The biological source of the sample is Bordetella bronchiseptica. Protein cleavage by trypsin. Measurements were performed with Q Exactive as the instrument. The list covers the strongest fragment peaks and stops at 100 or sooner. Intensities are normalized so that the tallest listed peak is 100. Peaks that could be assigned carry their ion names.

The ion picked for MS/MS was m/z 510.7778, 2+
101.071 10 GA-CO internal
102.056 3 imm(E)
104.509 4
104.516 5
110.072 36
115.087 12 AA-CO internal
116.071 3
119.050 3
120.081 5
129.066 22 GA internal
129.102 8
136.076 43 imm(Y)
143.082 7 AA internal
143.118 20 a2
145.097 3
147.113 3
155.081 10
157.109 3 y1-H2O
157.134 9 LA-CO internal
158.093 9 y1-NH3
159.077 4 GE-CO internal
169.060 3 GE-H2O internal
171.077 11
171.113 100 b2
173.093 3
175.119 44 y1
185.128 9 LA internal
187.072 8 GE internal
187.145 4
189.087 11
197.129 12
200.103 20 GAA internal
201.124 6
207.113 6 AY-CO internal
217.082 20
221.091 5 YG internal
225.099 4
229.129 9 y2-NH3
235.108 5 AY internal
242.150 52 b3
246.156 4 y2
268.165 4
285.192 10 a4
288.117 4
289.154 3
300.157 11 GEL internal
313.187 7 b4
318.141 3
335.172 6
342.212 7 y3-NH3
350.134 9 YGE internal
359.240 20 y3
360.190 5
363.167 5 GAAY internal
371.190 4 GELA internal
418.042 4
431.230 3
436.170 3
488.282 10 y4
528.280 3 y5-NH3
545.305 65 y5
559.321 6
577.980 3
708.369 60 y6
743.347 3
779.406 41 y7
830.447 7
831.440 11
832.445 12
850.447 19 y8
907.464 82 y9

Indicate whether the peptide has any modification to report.
No reportable modification.

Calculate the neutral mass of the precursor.
First m/z − 1.00728, then × 2: 1019.541 Da.

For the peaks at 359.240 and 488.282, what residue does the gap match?
Taking the difference yields 129.042, in agreement with glutamate (E), residue mass 129.043.

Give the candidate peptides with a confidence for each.
IGAAYGELAR (prob. 99%)

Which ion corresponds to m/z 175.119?
m/z 175.119 = y1; the last residue (R), charge 1+.

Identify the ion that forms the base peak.
Ion b2 is the peak at m/z 171.113: the first 2 residues (IG), charge 1+.

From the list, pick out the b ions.
b2, b3 and b4.

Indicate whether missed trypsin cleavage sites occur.
None present.